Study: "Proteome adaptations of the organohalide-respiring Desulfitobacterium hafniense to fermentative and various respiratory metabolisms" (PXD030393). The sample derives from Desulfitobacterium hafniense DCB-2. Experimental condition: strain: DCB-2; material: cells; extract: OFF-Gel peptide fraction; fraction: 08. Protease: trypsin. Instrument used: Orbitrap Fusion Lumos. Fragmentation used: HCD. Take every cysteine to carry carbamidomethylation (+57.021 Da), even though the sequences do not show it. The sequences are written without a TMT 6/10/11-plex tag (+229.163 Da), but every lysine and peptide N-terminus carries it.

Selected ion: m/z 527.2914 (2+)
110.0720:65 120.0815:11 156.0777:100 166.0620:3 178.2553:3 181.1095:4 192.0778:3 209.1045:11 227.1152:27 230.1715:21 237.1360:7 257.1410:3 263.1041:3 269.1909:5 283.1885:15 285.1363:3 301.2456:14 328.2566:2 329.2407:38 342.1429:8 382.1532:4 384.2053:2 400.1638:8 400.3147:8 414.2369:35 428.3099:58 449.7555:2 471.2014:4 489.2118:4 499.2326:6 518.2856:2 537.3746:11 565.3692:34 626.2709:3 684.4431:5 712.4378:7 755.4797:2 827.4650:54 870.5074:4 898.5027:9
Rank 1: VVHFDAH
Posterior probability: 99%
Modifications: only the fixed ones
Monoisotopic mass: 1052.5606 Da
Source protein: Agmatinase (Dhaf_0178, B8FZG3)
Location: 129-135
Species: Desulfitobacterium hafniense
Precursor neutral mass: 1052.568 Da
Order not shown by the fragments: none
Fragment ions:
Imm-H	110.0720
Imm-F	120.0815
y1	156.0777
y2-H2O	209.1045
y2	227.1152
intact tag	230.1715
int(VH)	237.1360
int(HF-CO)	257.1410
int(FD)	263.1041
int(HF)	285.1363
a1	301.2456
b1	329.2407
y3	342.1429
int(VHF)	384.2053
int(HFD)	400.1638
a2	400.3147
b5++	414.2369
b2	428.3099
b6++	449.7555
y4-H2O	471.2014
y4	489.2118
int(VHFD)	499.2326
prec-H2O++	518.2856
a3	537.3746
b3	565.3692
y5	626.2709
a4	684.4431
b4	712.4378
b5	827.4650
a6	870.5074
b6	898.5027